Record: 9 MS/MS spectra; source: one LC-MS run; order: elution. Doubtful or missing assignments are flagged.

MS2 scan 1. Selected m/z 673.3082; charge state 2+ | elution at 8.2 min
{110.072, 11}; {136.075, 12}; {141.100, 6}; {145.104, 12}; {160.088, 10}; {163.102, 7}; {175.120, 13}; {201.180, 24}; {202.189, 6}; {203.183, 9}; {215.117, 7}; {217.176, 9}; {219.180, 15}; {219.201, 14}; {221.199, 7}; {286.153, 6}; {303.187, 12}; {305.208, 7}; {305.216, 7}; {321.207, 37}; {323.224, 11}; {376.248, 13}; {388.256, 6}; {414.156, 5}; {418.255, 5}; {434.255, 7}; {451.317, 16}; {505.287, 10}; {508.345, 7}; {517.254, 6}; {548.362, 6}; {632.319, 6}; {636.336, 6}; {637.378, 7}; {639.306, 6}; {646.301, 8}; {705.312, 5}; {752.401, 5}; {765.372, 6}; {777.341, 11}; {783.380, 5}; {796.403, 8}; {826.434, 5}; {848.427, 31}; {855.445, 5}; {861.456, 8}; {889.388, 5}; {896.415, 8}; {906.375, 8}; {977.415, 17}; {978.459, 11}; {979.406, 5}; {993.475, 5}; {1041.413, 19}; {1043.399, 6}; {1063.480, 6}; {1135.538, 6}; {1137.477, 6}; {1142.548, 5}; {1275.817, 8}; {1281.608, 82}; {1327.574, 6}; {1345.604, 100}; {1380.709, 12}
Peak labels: 175.120 [y1]; 376.248 [b1]; 505.287 [b2]; 636.336 [b3]; 765.372 [b4]; 896.415 [b5]; 215.117 [y2-NH3]; 286.153 [y3-NH3]; 517.254 [y5-CH4SO]; 777.341 [y7-CH4SO]; 906.375 [y8-CH4SO]
Proposed sequence: (itraq8)-AEMEMM(ox)AGR
Probability: 80%
Other possibilities: (itraq8)-AEMEM(ox)MAGR - 10%
Same sequence; the site is what is uncertain.

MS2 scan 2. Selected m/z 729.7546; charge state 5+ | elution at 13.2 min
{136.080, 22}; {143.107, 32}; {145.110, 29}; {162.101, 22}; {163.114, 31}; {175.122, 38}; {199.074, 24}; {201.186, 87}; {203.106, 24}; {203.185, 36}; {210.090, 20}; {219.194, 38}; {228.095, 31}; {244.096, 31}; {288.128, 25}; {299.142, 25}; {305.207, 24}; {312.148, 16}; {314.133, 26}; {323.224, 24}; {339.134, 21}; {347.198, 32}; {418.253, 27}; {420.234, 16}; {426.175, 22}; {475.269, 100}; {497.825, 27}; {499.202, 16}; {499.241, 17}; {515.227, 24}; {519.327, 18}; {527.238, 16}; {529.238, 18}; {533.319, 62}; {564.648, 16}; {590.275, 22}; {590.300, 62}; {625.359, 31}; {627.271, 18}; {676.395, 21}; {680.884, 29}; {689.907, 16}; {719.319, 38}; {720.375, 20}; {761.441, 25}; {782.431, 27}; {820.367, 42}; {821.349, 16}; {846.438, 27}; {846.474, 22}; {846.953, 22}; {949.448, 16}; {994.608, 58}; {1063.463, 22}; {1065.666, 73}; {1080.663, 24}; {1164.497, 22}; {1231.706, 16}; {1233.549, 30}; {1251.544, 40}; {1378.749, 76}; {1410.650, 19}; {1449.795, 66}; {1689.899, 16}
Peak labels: 175.122 [y1]; 347.198 [y3]; 475.269 [y5]; 590.300 [y6]; 719.319 [y7]; 820.367 [y8]; 1063.463 [y10]; 1164.497 [y11]; 1251.544 [y12]; 994.608 [b3]; 1065.666 [b4]; 533.319 [b4++]; 1449.795 [b8]; 782.431 [b9++]; 846.474 [b10++]; 1233.549 [y12-H2O]; 1231.706 [b6-H2O]; 680.884 [b7-H2O++]; 314.133 [PSE internal]; 627.271 [PSEANQ internal]
Proposed sequence: (itraq8)-K(itraq8)QEAPSEANQVASSAESASTNETEDGAATR
Probability: 90%
Other possibilities: n/a
Mods: an iTRAQ 8-plex tag on the N-terminus and an iTRAQ 8-plex tag on K1 | Calculated monoisotopic mass: 3643.7659 Da | Matched intensity: 42% | Cleavages seen: 14 of 29

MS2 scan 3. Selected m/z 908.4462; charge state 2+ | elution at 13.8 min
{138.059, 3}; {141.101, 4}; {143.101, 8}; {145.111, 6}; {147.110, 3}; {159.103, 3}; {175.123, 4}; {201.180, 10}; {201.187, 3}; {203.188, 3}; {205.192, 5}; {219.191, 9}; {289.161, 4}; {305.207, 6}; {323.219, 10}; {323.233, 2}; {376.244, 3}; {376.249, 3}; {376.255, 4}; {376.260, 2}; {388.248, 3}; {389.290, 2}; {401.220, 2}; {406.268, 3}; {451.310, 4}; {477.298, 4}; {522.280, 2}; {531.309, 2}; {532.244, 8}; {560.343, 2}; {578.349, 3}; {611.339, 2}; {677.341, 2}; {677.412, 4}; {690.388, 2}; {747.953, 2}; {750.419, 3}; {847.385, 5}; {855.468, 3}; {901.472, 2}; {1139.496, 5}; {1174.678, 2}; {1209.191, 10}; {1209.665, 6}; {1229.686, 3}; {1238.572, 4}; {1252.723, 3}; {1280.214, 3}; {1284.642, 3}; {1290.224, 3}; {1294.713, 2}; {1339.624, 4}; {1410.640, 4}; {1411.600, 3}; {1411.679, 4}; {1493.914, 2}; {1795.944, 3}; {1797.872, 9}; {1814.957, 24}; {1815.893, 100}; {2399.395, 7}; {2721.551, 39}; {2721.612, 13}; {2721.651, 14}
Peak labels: 289.161 [y2]; 532.244 [y5]; 847.385 [y8]; 1139.496 [y10]; 1238.572 [y11]; 1339.624 [y12]; 1410.640 [y13]; 406.268 [b1]; 477.298 [b2]; 578.349 [b3]; 677.412 [b4]; 1284.642 [b9]; 560.343 [b3-H2O]; 1815.893 [precursor]
Proposed sequence: (itraq8)-TATVYESVEGGENR
Probability: 90%
Other possibilities: n/a
Mods: an iTRAQ 8-plex tag on the N-terminus | Calculated monoisotopic mass: 1814.8953 Da | Matched intensity: 36% | Cleavages seen: 7 of 13

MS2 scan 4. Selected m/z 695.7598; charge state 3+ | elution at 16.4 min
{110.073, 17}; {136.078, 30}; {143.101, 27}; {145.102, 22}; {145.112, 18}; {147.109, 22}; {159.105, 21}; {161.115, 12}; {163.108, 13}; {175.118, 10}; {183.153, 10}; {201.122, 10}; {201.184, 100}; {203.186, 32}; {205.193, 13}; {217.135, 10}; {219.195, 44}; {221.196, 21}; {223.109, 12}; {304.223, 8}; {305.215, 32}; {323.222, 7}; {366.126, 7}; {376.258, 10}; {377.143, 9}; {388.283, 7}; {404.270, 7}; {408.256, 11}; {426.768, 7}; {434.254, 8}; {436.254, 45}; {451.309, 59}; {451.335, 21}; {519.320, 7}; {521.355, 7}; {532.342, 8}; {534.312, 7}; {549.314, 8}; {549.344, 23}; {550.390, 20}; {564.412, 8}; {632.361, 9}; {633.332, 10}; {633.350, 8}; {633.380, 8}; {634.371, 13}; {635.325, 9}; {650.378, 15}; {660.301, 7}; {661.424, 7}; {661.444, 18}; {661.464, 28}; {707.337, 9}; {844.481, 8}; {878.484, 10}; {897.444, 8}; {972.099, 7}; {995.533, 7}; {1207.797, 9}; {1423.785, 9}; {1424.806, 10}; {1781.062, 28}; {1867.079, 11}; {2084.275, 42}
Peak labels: 564.412 [y2]; 661.464 [y3]; 1207.797 [y5]; 436.254 [b1]; 549.344 [b2]; 650.378 [b3]; 878.484 [b5]; 408.256 [a1]; 305.215 [tag ion]
Proposed sequence: (itraq8)-MITIDNK(itraq8)PIK(itraq8)
Probability: 90%
Other possibilities: n/a
Mods: an iTRAQ 8-plex tag on the N-terminus, an iTRAQ 8-plex tag on K7 and an iTRAQ 8-plex tag on K10 | Calculated monoisotopic mass: 2084.2796 Da | Matched intensity: 17% | Cleavages seen: 6 of 9

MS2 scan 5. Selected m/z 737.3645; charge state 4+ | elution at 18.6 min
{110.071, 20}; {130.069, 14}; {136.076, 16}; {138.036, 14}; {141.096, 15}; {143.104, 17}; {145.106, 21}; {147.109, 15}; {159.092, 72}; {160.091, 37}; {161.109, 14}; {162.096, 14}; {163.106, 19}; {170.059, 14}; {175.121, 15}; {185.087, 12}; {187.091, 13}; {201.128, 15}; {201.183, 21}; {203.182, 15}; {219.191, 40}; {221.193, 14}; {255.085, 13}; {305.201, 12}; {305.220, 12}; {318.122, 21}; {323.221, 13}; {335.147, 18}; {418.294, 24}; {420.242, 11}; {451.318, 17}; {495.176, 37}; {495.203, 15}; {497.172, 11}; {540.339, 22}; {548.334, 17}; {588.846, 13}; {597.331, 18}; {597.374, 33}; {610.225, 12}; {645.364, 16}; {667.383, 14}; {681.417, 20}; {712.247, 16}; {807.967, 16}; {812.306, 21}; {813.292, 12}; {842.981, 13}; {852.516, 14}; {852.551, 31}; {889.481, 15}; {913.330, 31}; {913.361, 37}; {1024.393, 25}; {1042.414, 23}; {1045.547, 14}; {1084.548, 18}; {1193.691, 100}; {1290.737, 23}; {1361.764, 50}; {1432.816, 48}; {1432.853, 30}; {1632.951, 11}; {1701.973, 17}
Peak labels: 175.121 [y1]; 335.147 [y2]; 495.176 [y3]; 812.306 [y6]; 913.361 [y7]; 852.551 [b2]; 540.339 [b4++]; 1193.691 [b5]; 1290.737 [b6]; 681.417 [b7++]; 1432.853 [b8]; 1632.951 [b10]; 318.122 [y2-NH3]; 1024.393 [y8-NH3]; 588.846 [b5-NH3++]; 807.967 [b10-H2O++]; 1701.973 [b11-H2O]; 159.092 [Imm-W]
Proposed sequence: (itraq8)-K(itraq8)DLNNPAALSSWQTTTDC(cam)C(cam)R
Probability: 95%
Other possibilities: n/a
Mods: an iTRAQ 8-plex tag on the N-terminus, an iTRAQ 8-plex tag on K1, carbamidomethylation on C18 and carbamidomethylation on C19 | Calculated monoisotopic mass: 2945.4585 Da | Matched intensity: 39% | Cleavages seen: 12 of 19

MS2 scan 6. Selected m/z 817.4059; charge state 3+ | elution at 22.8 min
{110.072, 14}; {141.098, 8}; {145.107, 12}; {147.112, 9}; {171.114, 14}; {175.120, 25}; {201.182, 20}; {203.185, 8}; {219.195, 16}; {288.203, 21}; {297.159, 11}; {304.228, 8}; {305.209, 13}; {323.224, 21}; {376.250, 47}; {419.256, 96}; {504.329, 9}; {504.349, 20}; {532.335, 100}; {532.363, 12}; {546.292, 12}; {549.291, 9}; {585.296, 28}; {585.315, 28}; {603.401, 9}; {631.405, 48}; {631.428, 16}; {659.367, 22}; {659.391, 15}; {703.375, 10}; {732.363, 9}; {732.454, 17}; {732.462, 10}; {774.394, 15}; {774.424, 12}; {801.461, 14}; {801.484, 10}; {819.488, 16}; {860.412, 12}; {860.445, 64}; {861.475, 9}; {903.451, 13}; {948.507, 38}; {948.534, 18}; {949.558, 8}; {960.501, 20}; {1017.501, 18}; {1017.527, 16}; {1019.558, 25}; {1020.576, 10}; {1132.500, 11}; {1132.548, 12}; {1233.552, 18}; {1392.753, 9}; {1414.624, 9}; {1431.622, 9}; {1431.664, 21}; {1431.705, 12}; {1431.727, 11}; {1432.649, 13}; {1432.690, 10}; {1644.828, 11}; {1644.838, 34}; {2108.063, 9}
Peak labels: 175.120 [y1]; 288.203 [y2]; 546.292 [y4]; 659.367 [y5]; 774.394 [y6]; 903.451 [y7]; 1017.501 [y8]; 1132.500 [y9]; 1233.552 [y10]; 1431.664 [y12]; 419.256 [b1]; 532.335 [b2]; 631.405 [b3]; 732.454 [b4]; 819.488 [b5]; 948.534 [b6]; 1019.558 [b7]; 1414.624 [y12-NH3]; 801.484 [b5-H2O]; 504.349 [a2]
Proposed sequence: (itraq8)-NIVTSEAPTTDNEDLEELR
Probability: 99%
Other possibilities: n/a
Mods: an iTRAQ 8-plex tag on the N-terminus | Calculated monoisotopic mass: 2449.2127 Da | Matched intensity: 44% | Cleavages seen: 16 of 18

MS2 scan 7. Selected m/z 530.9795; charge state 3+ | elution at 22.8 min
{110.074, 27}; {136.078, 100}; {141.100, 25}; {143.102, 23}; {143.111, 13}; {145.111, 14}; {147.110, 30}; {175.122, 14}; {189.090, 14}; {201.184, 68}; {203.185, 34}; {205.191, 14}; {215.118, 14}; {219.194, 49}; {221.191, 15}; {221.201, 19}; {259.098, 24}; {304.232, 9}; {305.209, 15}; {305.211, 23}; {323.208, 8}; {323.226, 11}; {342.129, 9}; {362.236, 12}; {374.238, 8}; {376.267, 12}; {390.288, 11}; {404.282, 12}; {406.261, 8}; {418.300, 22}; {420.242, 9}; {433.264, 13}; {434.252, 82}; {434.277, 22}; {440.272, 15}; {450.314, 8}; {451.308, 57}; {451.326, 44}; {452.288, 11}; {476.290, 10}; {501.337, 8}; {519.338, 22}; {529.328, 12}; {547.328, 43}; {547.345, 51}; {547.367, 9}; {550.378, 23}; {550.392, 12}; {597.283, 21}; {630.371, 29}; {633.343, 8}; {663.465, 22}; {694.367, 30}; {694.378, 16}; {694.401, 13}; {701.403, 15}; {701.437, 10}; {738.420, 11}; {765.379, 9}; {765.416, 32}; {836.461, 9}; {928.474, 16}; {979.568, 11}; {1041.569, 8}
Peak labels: 451.326 [y1]; 550.392 [y2]; 663.465 [y3]; 434.252 [b1]; 547.345 [b2]; 694.378 [b3]; 765.416 [b4]; 928.474 [b5]; 1041.569 [b6]; 529.328 [b2-H2O]; 406.261 [a1]; 519.338 [a2]; 136.078 [Imm-Y]
Proposed sequence: (itraq8)-ELM(ox)AYLVK(itraq8)
Probability: 99%
Other possibilities: n/a
Mods: an iTRAQ 8-plex tag on the N-terminus, oxidation on M3 and an iTRAQ 8-plex tag on K8 | Calculated monoisotopic mass: 1589.9312 Da | Matched intensity: 31% | Cleavages seen: 7 of 7

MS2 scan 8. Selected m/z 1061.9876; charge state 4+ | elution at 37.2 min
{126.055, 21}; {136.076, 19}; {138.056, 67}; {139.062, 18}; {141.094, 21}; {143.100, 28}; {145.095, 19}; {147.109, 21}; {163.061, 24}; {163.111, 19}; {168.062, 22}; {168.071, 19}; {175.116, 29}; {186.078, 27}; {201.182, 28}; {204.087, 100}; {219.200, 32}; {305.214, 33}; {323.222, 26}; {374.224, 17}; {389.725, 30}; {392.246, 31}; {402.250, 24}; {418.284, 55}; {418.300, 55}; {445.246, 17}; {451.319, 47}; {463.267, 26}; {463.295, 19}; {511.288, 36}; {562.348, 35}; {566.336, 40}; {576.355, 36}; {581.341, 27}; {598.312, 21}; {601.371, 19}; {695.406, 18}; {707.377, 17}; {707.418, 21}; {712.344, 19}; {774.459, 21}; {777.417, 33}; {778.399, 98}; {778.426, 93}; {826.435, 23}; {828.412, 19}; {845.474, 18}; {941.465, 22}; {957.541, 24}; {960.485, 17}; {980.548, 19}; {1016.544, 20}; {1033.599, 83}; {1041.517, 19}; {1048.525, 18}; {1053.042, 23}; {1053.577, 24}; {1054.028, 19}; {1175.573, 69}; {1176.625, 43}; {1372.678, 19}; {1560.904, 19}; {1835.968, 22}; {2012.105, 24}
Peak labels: 175.116 [y1]; 402.250 [y3]; 1372.678 [y12]; 1041.517 [y17++]; 418.300 [b1]; 826.435 [y7-H2O]; 136.076 [Imm-Y]; 305.214 [tag ion]
Proposed sequence: (itraq8)-IYFEGYDPC(cam)YSTYAEEYFNRVDVQSSFHANIR
Probability: 60%
Other possibilities: anything else - 40%

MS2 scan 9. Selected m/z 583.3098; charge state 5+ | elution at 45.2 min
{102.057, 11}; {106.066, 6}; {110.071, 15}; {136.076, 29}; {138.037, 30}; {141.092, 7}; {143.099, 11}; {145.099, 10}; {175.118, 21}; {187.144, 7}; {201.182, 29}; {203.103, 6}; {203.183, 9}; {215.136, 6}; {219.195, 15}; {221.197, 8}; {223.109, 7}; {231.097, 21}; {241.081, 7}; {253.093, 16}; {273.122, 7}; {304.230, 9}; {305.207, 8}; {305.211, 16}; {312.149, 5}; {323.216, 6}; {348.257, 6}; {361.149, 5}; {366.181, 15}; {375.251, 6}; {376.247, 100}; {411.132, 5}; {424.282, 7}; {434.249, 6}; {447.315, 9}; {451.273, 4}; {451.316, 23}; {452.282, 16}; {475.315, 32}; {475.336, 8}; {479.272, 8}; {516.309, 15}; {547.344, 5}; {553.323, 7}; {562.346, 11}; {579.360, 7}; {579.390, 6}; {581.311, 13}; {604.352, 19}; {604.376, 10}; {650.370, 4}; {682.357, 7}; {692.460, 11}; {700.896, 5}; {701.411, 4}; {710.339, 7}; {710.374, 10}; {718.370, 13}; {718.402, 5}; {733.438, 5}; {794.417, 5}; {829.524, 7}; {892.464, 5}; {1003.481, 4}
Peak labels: 451.316 [y1]; 692.460 [y3]; 829.524 [y4]; 650.370 [y8++]; 700.896 [y9++]; 376.247 [b1]; 475.315 [b2]; 604.352 [b3]; 562.346 [y2-NH3]; 1003.481 [b8-H2O]; 348.257 [a1]; 447.315 [a2]; 110.071 [Imm-H]; 136.076 [Imm-Y]; 305.211 [tag ion]
Proposed sequence: (itraq8)-AVEEGGSSYNTLTELIDHLQK(itraq8)
Probability: 90%
Other possibilities: n/a
Mods: an iTRAQ 8-plex tag on the N-terminus and an iTRAQ 8-plex tag on K21 | Calculated monoisotopic mass: 2911.5388 Da | Matched intensity: 38% | Cleavages seen: 8 of 20

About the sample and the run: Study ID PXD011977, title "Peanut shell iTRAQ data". The sample derives from Arachis hypogaea. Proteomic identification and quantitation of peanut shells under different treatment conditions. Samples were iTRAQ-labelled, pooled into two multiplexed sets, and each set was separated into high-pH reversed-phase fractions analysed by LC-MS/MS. Sample details: run type: fraction series; material: shell; extract: high-pH reversed-phase peptide fraction; itraq channels: mixed treatment conditions. Protease for the digest: trypsin. The spectra were recorded on TripleTOF 5600.